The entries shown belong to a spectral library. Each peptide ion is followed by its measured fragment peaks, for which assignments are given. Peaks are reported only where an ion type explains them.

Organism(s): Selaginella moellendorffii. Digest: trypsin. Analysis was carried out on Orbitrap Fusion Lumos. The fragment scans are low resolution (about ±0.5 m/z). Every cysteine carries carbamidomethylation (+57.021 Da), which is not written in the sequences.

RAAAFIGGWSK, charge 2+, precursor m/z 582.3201
[573.7,100%][prec-H2O^2]  [794.5,27%][y7]  [534.5,27%][y5]  [630.4,18%][b6 or y6-NH3]  [930.8,16%][b9]
[517.5,15%][b5]  [647.6,14%][y6]  [299.3,13%][b3]  [795.6,11%][y7+i]  [936.5,10%][y9]
[865.7,9%][y8]  [1017.7,9%][b10]  [518.4,6%][b5+i]
Est. probability: 99%

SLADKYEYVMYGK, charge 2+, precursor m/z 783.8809
[1052.7,100%][y8]  [684.2,91%][y11^2]  [1053.6,78%][y8+i]  [775.3,58%][prec-H2O^2]  [889.6,42%][y7]
[740.6,39%][y12^2]  [1069.8,33%][b9]  [678.4,32%][b6]  [591.0,31%][y9^2]  [760.7,29%][y6]
[498.4,26%][y4 or b5-NH3]  [648.7,26%][y10^2]  [970.6,26%][b8]  [1180.8,25%][y9]  [1181.9,21%][y9+i]
[1200.9,19%][b10]  [1070.8,18%][b9+i]  [1366.9,18%][y11]  [1367.9,17%][y11+i]  [1295.9,16%][y10]
[367.3,16%][y3]  [761.6,15%][y6+i]  [597.4,13%][y5]  [807.6,13%][b7]  [1364.0,12%][b11]
Est. probability: 99%

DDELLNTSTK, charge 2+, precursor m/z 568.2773
[550.4,100%][y5]  [559.6,96%][prec-H2O^2]  [663.5,71%][y6]  [473.3,44%][b4]  [776.6,36%][y7]
[551.3,31%][y5+i]  [586.4,21%][b5]  [664.5,19%][y6+i]  [436.4,14%][y4]  [777.7,13%][y7+i]
[905.6,11%][y8]  [700.5,11%][b6]  [474.3,10%][b4+i]  [455.3,9%][b4-H2O]  [587.3,9%][b5+i]
[906.7,8%][y8+i]  [801.6,8%][b7]  [231.1,7%][b2]  [335.3,6%][y3]  [971.6,4%][b9-H2O]
[989.6,3%][b9]
Est. probability: 99%

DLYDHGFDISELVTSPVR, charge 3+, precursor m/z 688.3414
[753.3,100%][b13^2]  [559.5,83%][y5]  [803.8,76%][b14^2]  [703.7,57%][b12^2]  [658.6,45%][y6]
[458.4,44%][y4]  [838.3,31%][b15-H2O^2]  [560.5,26%][y5+i]  [847.4,20%][b15^2]  [646.9,17%][b11^2]
[794.8,17%][b14-H2O^2]  [659.5,14%][y6+i]  [371.3,14%][y3]  [744.2,13%][b13-H2O^2]  [1292.8,13%][b11]
[638.2,12%][b11-H2O^2]  [1076.7,11%][b9]  [1293.8,11%][b11+i]  [459.3,11%][y4+i]  [771.7,10%][y7]
[1077.7,6%][b9+i]  [582.6,6%][b10^2]  [640.5,6%][y6-H2O]  [1406.0,5%][b12]  [772.7,5%][y7+i]
[539.2,5%][b9^2]  [963.7,4%][b8]  [900.8,4%][y8]  [918.4,4%][y16^2]  [1163.8,3%][b10]
[1407.0,3%][b12+i]
Est. probability: 99%